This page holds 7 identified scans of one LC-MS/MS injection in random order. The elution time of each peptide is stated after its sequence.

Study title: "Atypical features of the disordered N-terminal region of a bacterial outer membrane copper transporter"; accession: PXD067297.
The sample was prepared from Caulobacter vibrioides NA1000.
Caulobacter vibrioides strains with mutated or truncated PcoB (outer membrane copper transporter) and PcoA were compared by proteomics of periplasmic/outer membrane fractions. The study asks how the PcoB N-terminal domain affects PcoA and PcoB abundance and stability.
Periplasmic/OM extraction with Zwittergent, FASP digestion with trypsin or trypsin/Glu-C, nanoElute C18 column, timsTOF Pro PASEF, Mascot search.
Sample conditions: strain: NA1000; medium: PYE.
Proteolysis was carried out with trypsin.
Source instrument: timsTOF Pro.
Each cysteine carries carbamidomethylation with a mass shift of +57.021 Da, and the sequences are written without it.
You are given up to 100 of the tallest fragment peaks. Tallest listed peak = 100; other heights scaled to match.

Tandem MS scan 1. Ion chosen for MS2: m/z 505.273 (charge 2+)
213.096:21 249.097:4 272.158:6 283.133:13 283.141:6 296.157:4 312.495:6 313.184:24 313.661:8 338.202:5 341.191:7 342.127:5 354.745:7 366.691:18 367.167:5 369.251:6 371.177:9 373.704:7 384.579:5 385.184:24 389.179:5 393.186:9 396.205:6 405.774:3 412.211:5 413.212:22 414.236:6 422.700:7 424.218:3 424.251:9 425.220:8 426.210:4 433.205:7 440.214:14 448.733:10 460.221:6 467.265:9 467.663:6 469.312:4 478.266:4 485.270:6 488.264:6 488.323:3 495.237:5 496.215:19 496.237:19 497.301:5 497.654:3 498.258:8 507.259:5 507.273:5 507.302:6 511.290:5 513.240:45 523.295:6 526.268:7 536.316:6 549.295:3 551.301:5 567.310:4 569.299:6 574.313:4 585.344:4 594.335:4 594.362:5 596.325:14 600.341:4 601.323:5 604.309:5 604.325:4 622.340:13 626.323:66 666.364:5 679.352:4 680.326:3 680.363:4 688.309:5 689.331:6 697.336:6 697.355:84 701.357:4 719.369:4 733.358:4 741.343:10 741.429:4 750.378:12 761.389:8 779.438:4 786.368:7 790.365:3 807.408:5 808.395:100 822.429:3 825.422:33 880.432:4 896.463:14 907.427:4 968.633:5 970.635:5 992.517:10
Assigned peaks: {"y8-NH3": 808.395, "y7": 697.355, "y6": 626.323, "y5": 513.240, "y8": 825.422, "b3": 313.184, "y4": 385.184, "y8²⁺": 413.212, "y2": 213.096, "y5-NH3": 496.215, "y9-NH3²⁺": 440.214, "y9": 896.463, "y9²⁺": 448.733, "y6²⁺": 313.661, "internal-ALQT": 414.236, "y4-H2O": 367.167, "y8-H2O": 807.408, "b5": 497.301, "y5-H2O": 495.237, "b3-NH3": 296.157, "a5": 469.312, "y7-H2O": 679.352, "b8-H2O": 779.438, "y7-NH3": 680.326}
Potential peptides: {"LAQALQTAHG": "99%"}
Elution time: 19.4 minutes

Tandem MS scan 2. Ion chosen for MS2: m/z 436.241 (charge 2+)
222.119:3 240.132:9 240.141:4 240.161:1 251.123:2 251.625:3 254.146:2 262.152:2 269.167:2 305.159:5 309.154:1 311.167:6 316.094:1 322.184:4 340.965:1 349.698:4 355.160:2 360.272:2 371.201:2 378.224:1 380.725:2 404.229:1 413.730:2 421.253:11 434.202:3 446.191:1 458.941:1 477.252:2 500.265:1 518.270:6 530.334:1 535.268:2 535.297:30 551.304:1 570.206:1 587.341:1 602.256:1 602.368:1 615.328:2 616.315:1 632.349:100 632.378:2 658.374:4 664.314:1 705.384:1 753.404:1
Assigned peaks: {"y5": 632.349, "y4": 535.297, "y3": 421.253, "b2": 240.132, "internal-PNV": 311.167, "y4-NH3": 518.270, "y2-NH3": 305.159, "y2": 322.184, "b4-NH3": 434.202, "b2-H2O": 222.119, "y6²⁺": 380.725, "y5-NH3": 615.328, "y3-NH3": 404.229}
Potential peptides: {"[-17.0265]-QKPNVFR": "99%"}
Elution time: 22.0 minutes

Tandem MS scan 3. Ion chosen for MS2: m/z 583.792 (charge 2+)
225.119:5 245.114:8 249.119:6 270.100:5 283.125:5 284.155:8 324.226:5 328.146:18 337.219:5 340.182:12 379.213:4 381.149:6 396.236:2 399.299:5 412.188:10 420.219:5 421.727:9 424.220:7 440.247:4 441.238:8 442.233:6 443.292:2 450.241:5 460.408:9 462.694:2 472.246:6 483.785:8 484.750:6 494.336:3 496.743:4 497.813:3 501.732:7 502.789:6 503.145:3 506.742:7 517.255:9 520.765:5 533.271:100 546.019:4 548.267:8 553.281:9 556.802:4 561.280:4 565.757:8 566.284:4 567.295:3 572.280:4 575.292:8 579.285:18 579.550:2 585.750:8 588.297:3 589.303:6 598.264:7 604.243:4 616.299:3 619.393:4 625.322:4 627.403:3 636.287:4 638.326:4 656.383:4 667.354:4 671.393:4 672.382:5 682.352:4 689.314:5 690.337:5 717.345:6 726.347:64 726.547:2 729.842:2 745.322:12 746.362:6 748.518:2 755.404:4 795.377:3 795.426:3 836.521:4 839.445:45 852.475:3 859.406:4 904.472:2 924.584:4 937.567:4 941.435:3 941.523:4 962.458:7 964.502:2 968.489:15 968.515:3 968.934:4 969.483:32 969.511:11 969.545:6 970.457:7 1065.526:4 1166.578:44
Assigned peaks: {"y9²⁺": 533.271, "y6": 726.347, "y7": 839.445, "prec": 1166.578, "y5": 579.285, "b3": 328.146, "y8": 968.489, "internal-PEL": 340.182, "b4": 441.238, "prec-NH3²⁺": 575.292, "y8²⁺": 484.750, "b6": 717.345, "y7²⁺": 420.219, "y4": 450.241, "y5-H2O": 561.280, "y3": 379.213, "y9": 1065.526, "internal-PELFE": 616.299, "b5": 588.297}
Potential peptides: {"TPELFEAFGR": "99%"}
Elution time: 44.4 minutes

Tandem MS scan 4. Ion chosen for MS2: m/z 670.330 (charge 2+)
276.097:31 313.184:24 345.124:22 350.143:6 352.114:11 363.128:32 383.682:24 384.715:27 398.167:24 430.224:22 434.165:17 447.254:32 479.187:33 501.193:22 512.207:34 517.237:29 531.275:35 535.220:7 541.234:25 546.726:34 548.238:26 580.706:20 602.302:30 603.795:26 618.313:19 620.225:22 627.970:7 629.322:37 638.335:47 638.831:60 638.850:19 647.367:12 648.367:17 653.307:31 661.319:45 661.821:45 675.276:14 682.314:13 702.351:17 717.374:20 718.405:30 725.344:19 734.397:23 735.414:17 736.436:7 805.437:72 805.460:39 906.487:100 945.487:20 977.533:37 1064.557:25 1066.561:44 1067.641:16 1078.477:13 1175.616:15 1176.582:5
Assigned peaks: {"y9": 906.487, "y8": 805.437, "prec-H2O²⁺": 661.319, "prec-NH3²⁺": 661.821, "y10": 977.533, "b3": 363.128, "y4": 447.254, "b2": 276.097, "y11": 1064.557, "y7": 734.397, "b3-H2O": 345.124, "y4-NH3": 430.224, "y7-NH3": 717.374, "b4": 434.165, "b7-H2O": 675.276, "y6": 647.367, "b5": 535.220}
Potential peptides: {"M[+15.9949]QSATASSLNSVK": "99%"}
Elution time: 18.9 minutes

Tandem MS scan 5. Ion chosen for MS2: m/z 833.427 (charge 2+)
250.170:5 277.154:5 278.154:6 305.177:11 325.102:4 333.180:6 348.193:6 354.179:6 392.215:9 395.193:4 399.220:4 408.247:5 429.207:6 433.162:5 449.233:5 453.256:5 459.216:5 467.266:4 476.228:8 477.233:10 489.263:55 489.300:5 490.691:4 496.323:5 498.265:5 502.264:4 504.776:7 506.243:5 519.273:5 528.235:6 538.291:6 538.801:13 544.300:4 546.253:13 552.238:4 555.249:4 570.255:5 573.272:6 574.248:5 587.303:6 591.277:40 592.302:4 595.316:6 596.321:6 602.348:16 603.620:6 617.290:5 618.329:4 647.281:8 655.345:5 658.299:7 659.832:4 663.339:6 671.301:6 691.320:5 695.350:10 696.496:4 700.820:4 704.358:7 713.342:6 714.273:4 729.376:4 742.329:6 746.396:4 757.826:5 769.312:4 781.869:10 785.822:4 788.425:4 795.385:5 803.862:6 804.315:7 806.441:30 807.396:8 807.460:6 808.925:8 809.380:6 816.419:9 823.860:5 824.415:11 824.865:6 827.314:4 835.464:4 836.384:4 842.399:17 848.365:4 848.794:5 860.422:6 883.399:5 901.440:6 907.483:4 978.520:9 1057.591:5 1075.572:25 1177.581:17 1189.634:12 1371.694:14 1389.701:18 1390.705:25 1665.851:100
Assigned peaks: {"prec": 1665.851, "y5": 489.263, "b5": 591.277, "y8": 806.441, "y11": 1075.572, "y14 isotope": 1390.705, "y14": 1389.701, "b8-H2O": 842.399, "b11": 1177.581, "y6": 602.348, "y14-H2O": 1371.694, "y12": 1189.634, "y3": 305.177, "prec-H2O²⁺": 824.415, "b4": 477.233, "y14²⁺": 695.350, "y10": 978.520, "y4": 392.215, "b8": 860.422, "b3": 348.193, "b6-NH3": 671.301, "b7-NH3": 742.329, "b5-H2O": 573.272, "y11²⁺": 538.291, "y12²⁺": 595.316, "b5-NH3": 574.248, "b2": 277.154, "b4-H2O": 459.216, "y13²⁺": 659.832, "internal-LPST": 399.220, "y8-H2O": 788.425, "y9": 907.483}
Potential peptides: {"LYAENPATGFLPSTGK": "99%"}
Elution time: 37.9 minutes

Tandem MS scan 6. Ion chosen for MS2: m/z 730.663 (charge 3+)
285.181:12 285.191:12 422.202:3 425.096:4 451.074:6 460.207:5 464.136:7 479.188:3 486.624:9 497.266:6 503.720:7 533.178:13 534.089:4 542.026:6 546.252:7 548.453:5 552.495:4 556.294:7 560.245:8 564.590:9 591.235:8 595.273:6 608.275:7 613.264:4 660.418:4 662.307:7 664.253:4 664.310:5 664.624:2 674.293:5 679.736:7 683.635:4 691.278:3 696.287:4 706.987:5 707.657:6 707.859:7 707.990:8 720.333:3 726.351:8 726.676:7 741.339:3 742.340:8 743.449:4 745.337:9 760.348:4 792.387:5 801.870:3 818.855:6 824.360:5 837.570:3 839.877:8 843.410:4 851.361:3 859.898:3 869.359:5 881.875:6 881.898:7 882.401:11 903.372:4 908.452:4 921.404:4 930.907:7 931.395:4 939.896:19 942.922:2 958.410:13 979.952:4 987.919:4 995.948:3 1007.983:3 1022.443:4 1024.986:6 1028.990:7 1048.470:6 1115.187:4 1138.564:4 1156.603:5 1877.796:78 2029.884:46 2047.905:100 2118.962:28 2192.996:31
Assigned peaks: {"y17": 2047.905, "y15": 1877.796, "y17-H2O": 2029.884, "y18": 2118.962, "y8": 958.410, "y14²⁺ isotope": 882.401, "y6": 742.340, "b10²⁺": 560.245, "b11-NH3²⁺": 608.275, "y14²⁺": 881.898, "y15-NH3²⁺": 930.907, "y18³⁺": 706.987, "b12²⁺": 674.293, "b18²⁺": 1022.443, "y7²⁺": 422.202, "y16²⁺": 995.948, "b15²⁺": 801.870, "b8-NH3": 851.361}
Potential peptides: {"AAGLDYYNHNLDTGPDYYK": "99%"}
Elution time: 30.0 minutes

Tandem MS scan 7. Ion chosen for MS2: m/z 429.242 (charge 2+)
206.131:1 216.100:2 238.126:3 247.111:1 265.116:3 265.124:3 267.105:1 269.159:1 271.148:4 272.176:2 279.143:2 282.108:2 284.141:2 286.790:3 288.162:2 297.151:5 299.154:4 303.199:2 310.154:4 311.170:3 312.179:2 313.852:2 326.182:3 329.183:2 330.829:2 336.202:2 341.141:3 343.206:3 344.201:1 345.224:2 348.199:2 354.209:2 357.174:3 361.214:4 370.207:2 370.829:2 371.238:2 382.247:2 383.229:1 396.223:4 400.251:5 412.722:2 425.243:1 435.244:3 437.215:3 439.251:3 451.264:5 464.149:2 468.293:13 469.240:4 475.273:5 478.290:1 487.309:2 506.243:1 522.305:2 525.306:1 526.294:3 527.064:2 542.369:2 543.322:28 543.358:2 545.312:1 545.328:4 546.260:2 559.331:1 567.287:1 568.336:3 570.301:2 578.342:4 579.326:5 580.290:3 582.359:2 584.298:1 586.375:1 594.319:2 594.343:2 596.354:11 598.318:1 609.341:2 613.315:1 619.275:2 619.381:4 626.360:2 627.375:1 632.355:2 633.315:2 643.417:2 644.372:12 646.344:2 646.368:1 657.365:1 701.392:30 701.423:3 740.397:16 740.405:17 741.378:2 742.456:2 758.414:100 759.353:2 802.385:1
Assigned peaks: {"y8": 758.414, "y7": 701.392, "y5": 543.322, "y8-H2O": 740.405, "y6": 644.372, "b4-H2O": 297.151, "y3-NH3": 326.182, "y3": 343.206, "y5-NH3": 526.294, "y8-NH3": 741.378, "y6-H2O": 626.360, "internal-GGT": 216.100, "y2": 272.176, "internal-GGTL": 329.183, "y5-H2O": 525.306}
Potential peptides: {"VGGTLSAPR": "98%"}
Elution time: 19.0 minutes